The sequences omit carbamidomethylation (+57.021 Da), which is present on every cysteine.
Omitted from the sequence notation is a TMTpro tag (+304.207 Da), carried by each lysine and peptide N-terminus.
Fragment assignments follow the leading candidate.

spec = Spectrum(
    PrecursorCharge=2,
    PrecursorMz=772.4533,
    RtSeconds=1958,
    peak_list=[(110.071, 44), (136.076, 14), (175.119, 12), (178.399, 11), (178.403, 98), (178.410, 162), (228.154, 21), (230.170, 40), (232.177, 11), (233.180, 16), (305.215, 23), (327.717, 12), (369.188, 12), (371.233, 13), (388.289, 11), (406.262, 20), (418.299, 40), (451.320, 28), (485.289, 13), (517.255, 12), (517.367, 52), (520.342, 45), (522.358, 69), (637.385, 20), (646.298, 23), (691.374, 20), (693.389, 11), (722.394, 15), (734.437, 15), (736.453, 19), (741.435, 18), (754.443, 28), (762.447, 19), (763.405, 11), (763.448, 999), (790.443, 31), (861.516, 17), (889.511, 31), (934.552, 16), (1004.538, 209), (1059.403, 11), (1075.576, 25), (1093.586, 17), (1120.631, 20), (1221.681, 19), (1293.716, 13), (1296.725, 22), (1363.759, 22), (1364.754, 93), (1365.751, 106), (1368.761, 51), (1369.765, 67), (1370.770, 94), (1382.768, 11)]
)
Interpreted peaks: 451.320 = y1 +K, 522.358 = y2 +A, 637.385 = y3 +D, 418.299 = b1 +L, 517.367 = b2 +V, 1093.586 = b7, 889.511 = b5-H2O, 1004.538 = b6-H2O, 1075.576 = b7-H2O, 763.448 = precursor-H2O 2+, 305.215 = tag ion
Rank 1: LVDFQDAK 90%
Chemical formula: C58[13C]14H116N12[15N]4O20
Precursor error: +1.1 ppm
Bonds covered: 5 of 7
Source protein: Serpin I2 (SERPINI2, O75830)
Observed mass: 1542.892 Da
Residues the ladder does not order: D3-Q5

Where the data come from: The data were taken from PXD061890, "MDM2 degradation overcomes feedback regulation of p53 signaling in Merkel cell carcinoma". This sample is of Homo sapiens origin. Enzyme: trypsin. Mass spectrometer: Orbitrap Fusion Lumos. Fragmentation method: HCD.